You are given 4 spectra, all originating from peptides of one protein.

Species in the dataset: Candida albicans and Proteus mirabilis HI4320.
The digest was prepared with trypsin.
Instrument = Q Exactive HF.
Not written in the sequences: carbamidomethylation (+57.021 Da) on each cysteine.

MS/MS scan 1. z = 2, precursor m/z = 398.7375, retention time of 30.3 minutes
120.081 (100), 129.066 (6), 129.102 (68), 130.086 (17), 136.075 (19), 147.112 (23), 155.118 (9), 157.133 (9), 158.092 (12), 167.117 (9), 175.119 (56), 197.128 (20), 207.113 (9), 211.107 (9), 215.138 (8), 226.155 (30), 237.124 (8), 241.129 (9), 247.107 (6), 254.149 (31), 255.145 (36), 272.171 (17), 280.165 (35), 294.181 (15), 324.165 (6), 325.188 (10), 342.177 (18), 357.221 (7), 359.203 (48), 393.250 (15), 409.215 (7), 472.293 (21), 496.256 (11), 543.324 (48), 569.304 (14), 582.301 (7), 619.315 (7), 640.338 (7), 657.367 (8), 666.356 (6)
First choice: (+26)-LNAISPR, probability 90%
Identified fragments:
mz,ion
175.119,y1
359.203,y3
543.324,y5
255.145,y2-17
254.149,b2
226.155,a2
342.177,y3-17
272.171,y2
158.092,y1-17
325.188,b3
657.367,y6
237.124,b2-17
640.338,y6-17

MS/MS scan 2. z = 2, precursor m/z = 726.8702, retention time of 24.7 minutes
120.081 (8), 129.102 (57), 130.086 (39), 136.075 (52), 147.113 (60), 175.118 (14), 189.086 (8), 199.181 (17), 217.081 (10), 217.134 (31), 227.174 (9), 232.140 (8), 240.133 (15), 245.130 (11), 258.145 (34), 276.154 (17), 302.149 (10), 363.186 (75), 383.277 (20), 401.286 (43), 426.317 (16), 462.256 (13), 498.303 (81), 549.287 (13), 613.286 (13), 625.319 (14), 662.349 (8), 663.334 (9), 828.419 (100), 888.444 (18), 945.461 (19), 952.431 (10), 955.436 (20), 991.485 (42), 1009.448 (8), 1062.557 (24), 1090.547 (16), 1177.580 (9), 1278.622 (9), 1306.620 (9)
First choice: ILRN(deam)SQDYVSEK, probability 99%
Identified fragments:
mz,ion
828.419,b7
498.303,b4
363.186,y3
147.113,y1
129.102,y1-18
136.075,imm(Y)
991.485,b8
130.086,y1-17
258.145,y2-18
1062.557,a9
955.436,y8
383.277,b3
199.181,a2
276.154,y2
1090.547,b9
625.319,y5
462.256,y4
217.081,internal SE
227.174,b2
1177.580,b10
1306.620,b11
1278.622,a11
189.086,internal SE-28

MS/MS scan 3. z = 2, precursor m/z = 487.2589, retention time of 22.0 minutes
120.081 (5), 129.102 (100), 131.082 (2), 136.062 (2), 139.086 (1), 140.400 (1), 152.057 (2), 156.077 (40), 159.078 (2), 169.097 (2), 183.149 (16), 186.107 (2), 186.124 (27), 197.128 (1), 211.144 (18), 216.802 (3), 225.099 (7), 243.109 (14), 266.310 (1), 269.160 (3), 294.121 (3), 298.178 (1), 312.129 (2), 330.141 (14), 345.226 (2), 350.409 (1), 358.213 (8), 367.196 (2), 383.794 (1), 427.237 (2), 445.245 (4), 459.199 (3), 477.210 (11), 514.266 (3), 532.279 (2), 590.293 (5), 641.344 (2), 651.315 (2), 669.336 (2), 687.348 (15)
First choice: TGKPLFSSH, probability 99%
Identified fragments:
mz,ion
156.077,y1
687.348,y6
330.141,y3
243.109,y2
477.210,y4
358.213,internal PLF
225.099,y2-18
590.293,y5
120.081,imm(F)
445.245,internal PLFS
269.160,b3-18
459.199,y4-18
669.336,y6-18
367.196,b4-17
532.279,internal PLFSS
312.129,y3-18
159.078,b2
131.082,a2

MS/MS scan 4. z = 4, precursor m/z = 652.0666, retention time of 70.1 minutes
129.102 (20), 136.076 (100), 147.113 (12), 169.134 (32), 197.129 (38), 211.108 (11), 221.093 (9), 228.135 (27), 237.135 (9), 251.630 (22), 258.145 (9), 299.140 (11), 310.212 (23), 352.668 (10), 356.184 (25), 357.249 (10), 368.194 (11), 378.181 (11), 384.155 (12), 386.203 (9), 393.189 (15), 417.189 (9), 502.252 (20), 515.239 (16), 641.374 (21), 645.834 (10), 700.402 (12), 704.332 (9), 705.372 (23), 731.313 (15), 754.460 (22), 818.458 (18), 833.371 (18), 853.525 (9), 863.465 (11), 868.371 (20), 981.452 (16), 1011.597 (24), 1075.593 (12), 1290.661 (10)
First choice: HVHQMAEYYGVPVILHTDHCAK, probability 99%
Identified fragments:
mz,ion
136.076,imm(Y)
197.129,internal VP
169.134,internal VP-28
356.184,b3-18
310.212,internal PVI
251.630,b4(2+)
502.252,b4
129.102,y1-18
868.371,y7
833.371,b7
981.452,y8
515.239,y4
731.313,y6
384.155,internal YYG
147.113,y1
378.181,y3
645.834,y11(2+)
1290.661,y11
352.668,b6(2+)
237.135,b2
417.189,b7(2+)
221.093,internal YG
704.332,b6

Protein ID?
Fructose-bisphosphate aldolase (fbaA, B4EUH9, Proteus mirabilis).

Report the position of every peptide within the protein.
HVHQMAEYYGVPVILHTDHCAK (93-114), TGKPLFSSH (134-142), LNAISPR (210-216), ILRNSQDYVSEK (241-252).

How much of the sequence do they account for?
The covered part amounts to 50 of 359 residues (14%).